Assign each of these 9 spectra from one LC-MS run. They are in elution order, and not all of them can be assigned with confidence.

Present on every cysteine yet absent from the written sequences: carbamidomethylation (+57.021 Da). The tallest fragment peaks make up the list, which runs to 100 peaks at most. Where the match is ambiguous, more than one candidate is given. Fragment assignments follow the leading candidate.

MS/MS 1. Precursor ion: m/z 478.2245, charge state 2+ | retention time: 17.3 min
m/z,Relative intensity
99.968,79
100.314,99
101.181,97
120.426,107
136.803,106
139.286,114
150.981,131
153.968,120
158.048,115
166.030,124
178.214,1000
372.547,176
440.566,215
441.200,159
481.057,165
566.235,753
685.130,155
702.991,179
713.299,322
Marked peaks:
y5	713.299
b5	566.235
y7-NH3 2+	441.200
Proposed sequence: GKGCYNTR
Certainty: 35%

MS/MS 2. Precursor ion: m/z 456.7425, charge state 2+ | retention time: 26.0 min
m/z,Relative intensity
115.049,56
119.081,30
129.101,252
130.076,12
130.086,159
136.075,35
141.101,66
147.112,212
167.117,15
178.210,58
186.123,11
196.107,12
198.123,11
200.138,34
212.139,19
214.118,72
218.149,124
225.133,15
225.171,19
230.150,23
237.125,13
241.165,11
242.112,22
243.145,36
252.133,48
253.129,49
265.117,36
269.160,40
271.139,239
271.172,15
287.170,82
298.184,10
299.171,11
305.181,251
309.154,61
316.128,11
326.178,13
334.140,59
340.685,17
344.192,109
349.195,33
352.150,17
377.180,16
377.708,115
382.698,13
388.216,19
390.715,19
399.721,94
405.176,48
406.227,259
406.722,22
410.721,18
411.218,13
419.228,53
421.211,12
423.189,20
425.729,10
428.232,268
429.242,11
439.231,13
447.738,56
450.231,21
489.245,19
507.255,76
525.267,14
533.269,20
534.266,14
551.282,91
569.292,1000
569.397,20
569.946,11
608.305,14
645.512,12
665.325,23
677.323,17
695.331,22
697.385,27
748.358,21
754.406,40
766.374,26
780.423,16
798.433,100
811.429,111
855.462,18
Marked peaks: none
Proposed sequence: unidentified

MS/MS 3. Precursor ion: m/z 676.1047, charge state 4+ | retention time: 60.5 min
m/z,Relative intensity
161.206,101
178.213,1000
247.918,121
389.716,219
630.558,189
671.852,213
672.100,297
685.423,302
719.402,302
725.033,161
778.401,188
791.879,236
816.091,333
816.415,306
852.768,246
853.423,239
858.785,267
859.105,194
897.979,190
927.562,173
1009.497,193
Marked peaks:
y6	685.423
y7 +K(gg)	927.562
y11 2+	719.402
y14 2+ +DEL	897.979
b7 2+	389.716
p-NH3 4+	671.852
p-NH3 4+ M+1	672.100
Proposed sequence: KQALAEHEDELPEHFK(gg)PSQLIK
Certainty: 55%

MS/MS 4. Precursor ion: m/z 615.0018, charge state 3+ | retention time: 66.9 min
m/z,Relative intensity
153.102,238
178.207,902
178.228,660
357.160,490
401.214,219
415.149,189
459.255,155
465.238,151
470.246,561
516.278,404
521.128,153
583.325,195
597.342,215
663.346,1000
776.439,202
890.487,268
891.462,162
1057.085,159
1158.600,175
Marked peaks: none
Proposed sequence: none found

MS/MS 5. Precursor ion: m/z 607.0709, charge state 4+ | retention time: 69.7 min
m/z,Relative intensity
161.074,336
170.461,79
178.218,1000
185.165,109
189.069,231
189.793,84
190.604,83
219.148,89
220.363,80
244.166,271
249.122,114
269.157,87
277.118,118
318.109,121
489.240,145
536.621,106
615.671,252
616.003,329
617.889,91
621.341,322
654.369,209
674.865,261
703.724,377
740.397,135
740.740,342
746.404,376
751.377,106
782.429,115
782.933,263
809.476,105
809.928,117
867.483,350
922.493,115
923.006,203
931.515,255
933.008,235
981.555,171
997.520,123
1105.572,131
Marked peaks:
y2 +PK	244.166
y11 2+	674.865
y13 2+ +SK	782.429
y15 2+ +GL	867.483
y16 2+ +Q	931.515
y16 3+	621.341
y17 3+ +V	654.369
y19 3+ +EF	746.404
b2 +GM	189.069
b3 +E	318.109
y16-NH3 2+	923.006
a2	161.074
Proposed sequence: GMEFVQGLSKPGRPHQWVFPK
Certainty: 90%
Mods: none | Intensity explained: 38% | Protein match: E3 ubiquitin-protein ligase RNF213 (RNF213, Q63HN8) | Location: 4288-4308

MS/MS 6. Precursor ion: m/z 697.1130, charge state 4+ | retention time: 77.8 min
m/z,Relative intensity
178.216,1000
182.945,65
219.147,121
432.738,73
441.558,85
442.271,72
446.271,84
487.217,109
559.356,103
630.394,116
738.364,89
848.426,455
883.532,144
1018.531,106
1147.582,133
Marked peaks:
y4	446.271
y5 +L	559.356
y6 +A	630.394
y9 +PGV	883.532
y9 2+	442.271
Proposed sequence: AQTVDTEIAK(gg)HCAYSLPGVALTLGR
Certainty: 60%

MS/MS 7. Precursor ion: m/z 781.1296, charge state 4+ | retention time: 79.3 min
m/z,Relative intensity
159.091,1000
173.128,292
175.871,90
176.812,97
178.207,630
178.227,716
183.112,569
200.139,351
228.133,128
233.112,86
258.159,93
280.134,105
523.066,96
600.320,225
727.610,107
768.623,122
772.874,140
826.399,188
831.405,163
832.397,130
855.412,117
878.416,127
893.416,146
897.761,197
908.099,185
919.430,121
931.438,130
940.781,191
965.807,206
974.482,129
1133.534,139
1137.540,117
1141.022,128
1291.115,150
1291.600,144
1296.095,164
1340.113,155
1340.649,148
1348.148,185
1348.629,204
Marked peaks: none
Proposed sequence: unknown

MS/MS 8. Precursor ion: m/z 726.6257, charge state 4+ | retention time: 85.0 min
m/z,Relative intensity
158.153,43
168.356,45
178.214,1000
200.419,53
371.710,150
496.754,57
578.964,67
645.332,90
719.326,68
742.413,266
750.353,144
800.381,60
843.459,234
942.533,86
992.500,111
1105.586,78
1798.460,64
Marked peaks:
y6	742.413
y6 2+	371.710
y7 +T	843.459
y8 +V	942.533
Proposed sequence: K(gg)QDEWIKFDDDKVSIVTPEDILR
Certainty: 30%
Not ruled out: KQDEWIKFDDDK(gg)VSIVTPEDILR (15%); KQDEWIK(gg)FDDDKVSIVTPEDILR (15%)
These differ only in where the modification sits.

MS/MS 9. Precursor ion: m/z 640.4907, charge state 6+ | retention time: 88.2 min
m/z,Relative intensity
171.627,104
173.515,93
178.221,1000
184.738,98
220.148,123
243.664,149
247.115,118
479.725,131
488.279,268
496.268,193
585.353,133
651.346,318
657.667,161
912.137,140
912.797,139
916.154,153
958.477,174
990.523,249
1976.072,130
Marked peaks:
y4	488.279
y5 +Y	651.346
y8 +PEL	990.523
b5	585.353
b8 +EDE	958.477
Proposed sequence: LRFPAEDEFPDLSAHNNHMAK(gg)VLTPELYAELR
Certainty: 60%

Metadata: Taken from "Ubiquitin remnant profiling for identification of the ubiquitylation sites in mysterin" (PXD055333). The sample originates from Homo sapiens. The sample: strain: HEK293T; material: cells; genotype: mysterin ATPase mutant (K2426A/K2775A) overexpression; extract: K-ε-GG ubiquitin remnant peptide enrichment. Digestion of the proteins employed trypsin. Fragmentation by HCD; spectra measured on Orbitrap Fusion Lumos.